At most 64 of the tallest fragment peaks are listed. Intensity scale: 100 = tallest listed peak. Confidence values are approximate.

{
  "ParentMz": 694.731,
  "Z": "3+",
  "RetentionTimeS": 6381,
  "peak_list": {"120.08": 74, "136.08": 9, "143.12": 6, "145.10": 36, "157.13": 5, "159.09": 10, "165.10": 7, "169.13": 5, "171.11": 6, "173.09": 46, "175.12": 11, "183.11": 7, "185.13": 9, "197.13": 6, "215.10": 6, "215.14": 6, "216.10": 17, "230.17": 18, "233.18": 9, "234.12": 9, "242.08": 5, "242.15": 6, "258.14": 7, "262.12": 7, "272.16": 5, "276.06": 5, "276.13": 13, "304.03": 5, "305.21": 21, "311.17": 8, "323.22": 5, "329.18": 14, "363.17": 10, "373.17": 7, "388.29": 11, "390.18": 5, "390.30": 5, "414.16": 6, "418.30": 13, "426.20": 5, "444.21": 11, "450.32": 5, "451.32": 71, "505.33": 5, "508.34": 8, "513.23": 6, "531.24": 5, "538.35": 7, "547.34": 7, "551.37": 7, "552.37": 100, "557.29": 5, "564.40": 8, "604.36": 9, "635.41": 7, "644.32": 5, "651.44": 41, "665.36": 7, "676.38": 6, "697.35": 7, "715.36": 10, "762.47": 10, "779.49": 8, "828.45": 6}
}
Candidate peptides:
#1 TAVDSGIALLTNFQVTK[+304.2071]	very high, 98%
Bond coverage: 10 of 16 | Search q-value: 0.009 | Protein: Carbamoyl-phosphate synthase [ammonia], mitochondrial (Cps1, P07756) | Protein positions: 1455-1471 | Precursor neutral mass: 2081.171 Da
Annotation: 120.08 (imm(F)); 143.12 (internal AV-CO); 145.10 (a2); 157.13 (internal IA-CO); 171.11 (internal AV); 173.09 (b2); 185.13 (internal IA); 197.13 (internal LT-H2O); 215.10 (internal VD); 215.14 (internal LT); 216.10 (internal TN); 234.12 (internal NF-CO); 242.15 (internal GIA); 258.14 (internal SGI); 262.12 (internal NF); 272.16 (b3); 276.13 (internal FQ); 305.21 (tag ion); 311.17 (internal LTN-H2O); 329.18 (internal LTN); 363.17 (internal TNF); 373.17 (internal AVDS); 390.18 (internal NFQ); 451.32 (y1); 513.23 (b6-H2O); 531.24 (b6); 552.37 (y2); 644.32 (b7); 651.44 (y3); 697.35 (b8-H2O); 715.36 (b8); 762.47 (y4-NH3); 779.49 (y4); 828.45 (b9)

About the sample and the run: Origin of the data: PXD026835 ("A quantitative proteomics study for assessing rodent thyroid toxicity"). Taxonomy: Rattus norvegicus. Recorded for this sample: strain: Wistar (RjHan:WI), male; material: liver; fraction: 2. Digestion was done with trypsin. Data were collected with HCD fragmentation on Q Exactive HF.